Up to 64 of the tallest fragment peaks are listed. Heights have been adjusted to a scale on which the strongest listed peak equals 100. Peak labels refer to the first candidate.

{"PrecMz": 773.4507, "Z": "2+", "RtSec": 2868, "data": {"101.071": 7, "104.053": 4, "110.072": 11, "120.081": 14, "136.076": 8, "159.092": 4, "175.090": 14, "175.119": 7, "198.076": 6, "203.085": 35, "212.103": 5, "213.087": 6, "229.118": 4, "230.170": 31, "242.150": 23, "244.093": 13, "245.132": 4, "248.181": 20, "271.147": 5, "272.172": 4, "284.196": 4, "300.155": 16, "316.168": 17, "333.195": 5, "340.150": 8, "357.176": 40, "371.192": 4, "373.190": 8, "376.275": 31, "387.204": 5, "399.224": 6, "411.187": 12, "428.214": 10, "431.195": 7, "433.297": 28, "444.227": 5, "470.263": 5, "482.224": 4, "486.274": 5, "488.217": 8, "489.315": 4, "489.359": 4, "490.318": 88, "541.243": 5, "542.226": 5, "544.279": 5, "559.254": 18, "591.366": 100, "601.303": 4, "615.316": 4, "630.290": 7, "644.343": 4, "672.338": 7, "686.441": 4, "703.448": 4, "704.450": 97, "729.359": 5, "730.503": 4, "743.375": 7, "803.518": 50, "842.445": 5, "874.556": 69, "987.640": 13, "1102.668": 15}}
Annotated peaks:
  376.275 y1
  433.297 y2
  490.318 y3
  591.366 y4
  704.450 y5
  803.518 y6
  874.556 y7
  987.640 y8
  1102.668 y9
  203.085 b2
  316.168 b3
  444.227 b4
  559.254 b5
  672.338 b6
  743.375 b7
  842.445 b8
  686.441 y5-H2O
  541.243 b5-H2O
  542.226 b5-NH3
  175.090 a2
  644.343 a6
  229.118 internal DI
  242.150 internal LQ
  244.093 internal QD
  245.132 internal ML
  284.196 internal IAV
  300.155 internal DIA
  357.176 internal LQD
  373.190 internal MLQ
  399.224 internal DIAV
  428.214 internal QDIA
  470.263 internal LQDI
  488.217 internal MLQD
  101.071 imm. Q
  104.053 imm. M
  230.170 whole tag
Call: AMLQDIAVLTGGK[TMT6plex]
Conf.: high
Modified residues: a TMT 6/10/11-plex tag on K13 | Elemental formula: C65[13C]4H121N16[15N]O20S | Calculated mass: 1544.8799 Da | Bonds covered: 11 of 12 | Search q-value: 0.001 | Source protein: Chaperonin GroEL (groL, A0A6P1ZMB9) | Species: Oceanidesulfovibrio marinus | Neutral mass: 1544.887 Da | Order taken from the database: A1-M2

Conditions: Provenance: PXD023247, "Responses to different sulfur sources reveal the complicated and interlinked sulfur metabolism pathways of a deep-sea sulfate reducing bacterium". This sample is of Oceanidesulfovibrio marinus origin. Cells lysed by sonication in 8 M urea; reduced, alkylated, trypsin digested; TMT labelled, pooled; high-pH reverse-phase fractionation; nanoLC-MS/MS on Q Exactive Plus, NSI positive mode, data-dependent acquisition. The protease here was trypsin. Fragmentation: HCD; instrument: Q Exactive Plus.